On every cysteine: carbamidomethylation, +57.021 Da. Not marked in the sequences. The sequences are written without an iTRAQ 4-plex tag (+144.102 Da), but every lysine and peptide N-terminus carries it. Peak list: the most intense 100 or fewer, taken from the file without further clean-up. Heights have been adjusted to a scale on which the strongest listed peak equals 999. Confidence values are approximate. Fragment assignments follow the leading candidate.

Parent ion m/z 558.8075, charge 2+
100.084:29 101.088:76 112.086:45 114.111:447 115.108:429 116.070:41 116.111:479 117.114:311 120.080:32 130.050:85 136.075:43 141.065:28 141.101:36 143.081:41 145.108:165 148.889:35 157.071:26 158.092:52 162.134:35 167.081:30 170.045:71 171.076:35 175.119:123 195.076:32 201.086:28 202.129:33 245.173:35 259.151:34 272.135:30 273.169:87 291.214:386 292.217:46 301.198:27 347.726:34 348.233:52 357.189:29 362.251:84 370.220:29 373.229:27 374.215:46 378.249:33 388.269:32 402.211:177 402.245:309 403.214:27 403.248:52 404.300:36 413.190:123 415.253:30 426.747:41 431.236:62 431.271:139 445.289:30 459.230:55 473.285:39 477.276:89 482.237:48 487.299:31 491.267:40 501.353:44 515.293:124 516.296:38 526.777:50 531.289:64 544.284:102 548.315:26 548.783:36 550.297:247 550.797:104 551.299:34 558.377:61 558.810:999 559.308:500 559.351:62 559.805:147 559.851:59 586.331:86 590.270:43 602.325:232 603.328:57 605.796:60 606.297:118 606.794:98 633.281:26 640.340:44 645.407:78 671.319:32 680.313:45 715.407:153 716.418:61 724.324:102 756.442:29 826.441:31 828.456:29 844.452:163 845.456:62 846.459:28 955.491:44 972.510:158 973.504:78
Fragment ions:
112.086 imm R-NH3
114.111 reporter
115.108 reporter
116.111 reporter
117.114 reporter
145.108 tag ion
158.092 y1-NH3
175.119 y1
245.173 a1
272.135 y2-NH3
273.169 b1
374.215 a2
402.211 b2
402.245 y3
403.214 b2 isotope
403.248 y3 isotope
487.299 a3
515.293 b3
516.296 b3 isotope
531.289 y4
550.297 precursor-NH3²⁺
550.797 precursor-NH3²⁺ isotope
551.299 precursor-NH3²⁺ 2nd isotope
558.810 precursor²⁺
559.308 precursor²⁺ isotope
559.805 precursor²⁺ 2nd isotope
586.331 b4
602.325 y5
603.328 y5 isotope
715.407 y6
826.441 y7-H2O
828.456 b6
844.452 y7
845.456 y7 isotope
846.459 y7 2nd isotope
Peptide candidates:
* QEIAEINR (secure, 99%)
PTMs: only the fixed ones | Chemical formula: C44[13C]3H81N14[15N]O16 | Matched intensity: 61% | Neutral mass: 1115.600 Da

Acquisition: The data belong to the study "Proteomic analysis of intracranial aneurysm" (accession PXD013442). Organism of origin: Homo sapiens. The sample: material: brain vessel tissue; groups in itraq mix: control and three intracranial aneurysm subgroups (pooled). Digested with trypsin. Tandem mass spectra were obtained on LTQ Orbitrap by means of HCD fragmentation.